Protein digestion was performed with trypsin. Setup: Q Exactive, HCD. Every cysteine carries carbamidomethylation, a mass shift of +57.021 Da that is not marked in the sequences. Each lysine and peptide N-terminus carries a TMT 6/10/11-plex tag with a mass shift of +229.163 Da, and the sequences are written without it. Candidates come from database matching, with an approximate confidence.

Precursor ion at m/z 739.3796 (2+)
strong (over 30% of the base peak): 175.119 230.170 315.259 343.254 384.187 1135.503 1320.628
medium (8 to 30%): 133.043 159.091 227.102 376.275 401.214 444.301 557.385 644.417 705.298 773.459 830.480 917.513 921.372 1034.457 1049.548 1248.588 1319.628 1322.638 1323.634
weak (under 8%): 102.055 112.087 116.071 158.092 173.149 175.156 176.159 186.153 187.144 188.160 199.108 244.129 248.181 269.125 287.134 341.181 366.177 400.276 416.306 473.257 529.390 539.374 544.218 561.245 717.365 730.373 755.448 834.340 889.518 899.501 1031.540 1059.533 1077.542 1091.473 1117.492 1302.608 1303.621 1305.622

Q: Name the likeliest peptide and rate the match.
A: ITISEGSCPER
Assignment confidence: very strong

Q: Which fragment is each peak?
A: [(102.055, "E immonium"), (112.087, "R-NH3 immonium"), (133.043, "C(cam) immonium"), (158.092, "y1-NH3"), (175.119, "y1"), (199.108, "int(PE-CO)"), (227.102, "int(PE)"), (230.170, "whole tag"), (287.134, "y2-NH3"), (315.259, "a1"), (343.254, "b1"), (384.187, "y3-NH3"), (401.214, "y3"), (416.306, "a2"), (444.301, "b2"), (529.390, "a3"), (539.374, "b3-H2O"), (544.218, "y4-NH3"), (557.385, "b3"), (561.245, "y4"), (644.417, "b4"), (705.298, "y6"), (730.373, "precursor-H2O²⁺"), (755.448, "b5-H2O"), (773.459, "b5"), (830.480, "b6"), (834.340, "y7"), (889.518, "a7"), (899.501, "b7-H2O"), (917.513, "b7"), (921.372, "y8"), (1034.457, "y9"), (1049.548, "a8"), (1059.533, "b8-H2O"), (1077.542, "b8"), (1117.492, "y10-H2O"), (1135.503, "y10")]

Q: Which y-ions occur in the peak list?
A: y1, y3, y4, y6, y7, y8, y9 and y10.

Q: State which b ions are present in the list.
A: b1, b2, b3, b4, b5, b6, b7 and b8.

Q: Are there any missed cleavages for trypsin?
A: No site was missed.

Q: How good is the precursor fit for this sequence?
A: Calculated m/z 739.3795 implies an error of +0.1 ppm.